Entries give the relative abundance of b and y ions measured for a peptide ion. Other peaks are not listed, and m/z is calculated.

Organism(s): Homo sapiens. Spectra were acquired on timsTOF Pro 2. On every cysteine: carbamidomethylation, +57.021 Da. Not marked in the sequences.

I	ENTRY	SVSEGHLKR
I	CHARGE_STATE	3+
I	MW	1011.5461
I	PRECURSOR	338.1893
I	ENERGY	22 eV
peak	m/z	Relative [%]	Annotation
1	208.653	16	y(3)(2+)
2	274.140	10	b(3)
3	277.182	30	y(4)(2+)
4	303.214	32	y(2)
5	305.693	53	y(5)(2+)
6	370.214	36	y(6)(2+)
7	413.730	94	y(7)(2+)
8	416.298	53	y(3)
9	463.264	25	y(8)(2+)
10	553.357	25	y(4)
11	610.378	100	y(5)
12	739.421	19	y(6)
13	826.453	16	y(7)

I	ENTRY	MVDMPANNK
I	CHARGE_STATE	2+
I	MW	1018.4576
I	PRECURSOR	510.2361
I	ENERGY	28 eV
peak	m/z	Relative [%]	Annotation
1	231.116	25	b(2)
2	346.143	47	b(3)
3	375.199	32	y(3)
4	446.236	44	y(4)
5	477.184	23	b(4)
6	543.289	61	y(5)
7	674.329	58	y(6)
8	759.316	24	b(7)
9	789.356	100	y(7)
10	873.359	16	b(8)
11	888.424	40	y(8)

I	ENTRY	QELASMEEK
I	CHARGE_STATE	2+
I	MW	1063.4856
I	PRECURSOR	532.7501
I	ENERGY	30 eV
peak	m/z	Relative [%]	Annotation
1	276.155	87	y(2)
2	405.198	61	y(3)
3	442.230	84	b(4)
4	536.238	31	y(4)
5	623.271	100	y(5)
6	694.308	73	y(6)
7	807.392	51	y(7)
8	918.387	37	b(8)
9	936.434	33	y(8)

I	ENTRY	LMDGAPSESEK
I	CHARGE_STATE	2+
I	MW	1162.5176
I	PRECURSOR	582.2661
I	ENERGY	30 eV
peak	m/z	Relative [%]	Annotation
1	245.132	18	b(2)
2	360.159	25	b(3)
3	363.187	12	y(3)
4	488.217	9	b(5)
5	492.230	8	y(4)
6	579.262	12	y(5)
7	585.270	12	b(6)
8	672.302	12	b(7)
9	676.315	95	y(6)
10	747.352	4	y(7)
11	804.373	40	y(8)
12	888.377	6	b(9)
13	919.400	100	y(9)
14	1050.441	24	y(10)

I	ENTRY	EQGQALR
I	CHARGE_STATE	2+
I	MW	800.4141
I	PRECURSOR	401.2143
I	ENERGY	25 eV
peak	m/z	Relative [%]	Annotation
1	258.108	29	b(2)
2	288.203	29	y(2)
3	315.130	38	b(3)
4	359.240	62	y(3)
5	487.299	27	y(4)
6	544.320	100	y(5)
7	672.379	14	y(6)

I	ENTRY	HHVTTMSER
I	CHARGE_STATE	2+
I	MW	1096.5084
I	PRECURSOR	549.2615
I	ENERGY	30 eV
peak	m/z	Relative [%]	Annotation
1	391.194	52	y(3)
2	522.234	55	y(4)
3	623.282	77	y(5)
4	707.329	57	b(6)
5	724.329	63	y(6)
6	823.398	100	y(7)
7	923.404	41	b(8)
8	960.457	38	y(8)

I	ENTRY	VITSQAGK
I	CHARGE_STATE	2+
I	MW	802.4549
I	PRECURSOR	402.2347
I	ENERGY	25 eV
peak	m/z	Relative [%]	Annotation
1	213.160	9	b(2)
2	403.230	6	y(4)
3	490.262	12	y(5)
4	529.298	4	b(5)
5	591.310	17	y(6)
6	600.335	3	b(6)
7	657.357	5	b(7)
8	704.394	100	y(7)

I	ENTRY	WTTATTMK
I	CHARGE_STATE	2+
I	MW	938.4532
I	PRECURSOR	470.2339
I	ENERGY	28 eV
peak	m/z	Relative [%]	Annotation
1	278.153	18	y(2)
2	288.134	31	b(2)
3	379.201	18	y(3)
4	389.182	30	b(3)
5	480.249	36	y(4)
6	551.286	38	y(5)
7	561.267	67	b(5)
8	652.333	48	y(6)
9	753.381	100	y(7)
10	793.355	13	b(7)

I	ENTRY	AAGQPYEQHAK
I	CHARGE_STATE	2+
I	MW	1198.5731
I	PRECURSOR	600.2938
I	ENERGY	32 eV
peak	m/z	Relative [%]	Annotation
1	328.162	37	b(4)
2	355.209	32	y(3)
3	425.214	45	b(5)
4	483.267	29	y(4)
5	612.310	31	y(5)
6	775.373	19	y(6)
7	845.379	25	b(8)
8	872.426	100	y(7)
9	1057.506	5	y(9)

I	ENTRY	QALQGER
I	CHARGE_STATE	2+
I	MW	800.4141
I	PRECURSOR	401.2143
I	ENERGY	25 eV
peak	m/z	Relative [%]	Annotation
1	200.103	23	b(2)
2	304.162	6	y(2)
3	313.187	12	b(3)
4	361.183	66	y(3)
5	489.242	56	y(4)
6	498.267	16	b(5)
7	602.326	100	y(5)
8	627.310	12	b(6)
9	673.363	75	y(6)

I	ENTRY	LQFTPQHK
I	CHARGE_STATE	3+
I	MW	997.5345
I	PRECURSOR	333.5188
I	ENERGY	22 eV
peak	m/z	Relative [%]	Annotation
1	242.150	19	b(2)
2	284.172	72	y(2)
3	305.669	20	y(5)(2+)
4	412.230	28	y(3)
5	509.283	100	y(4)
6	610.331	62	y(5)
7	757.399	10	y(6)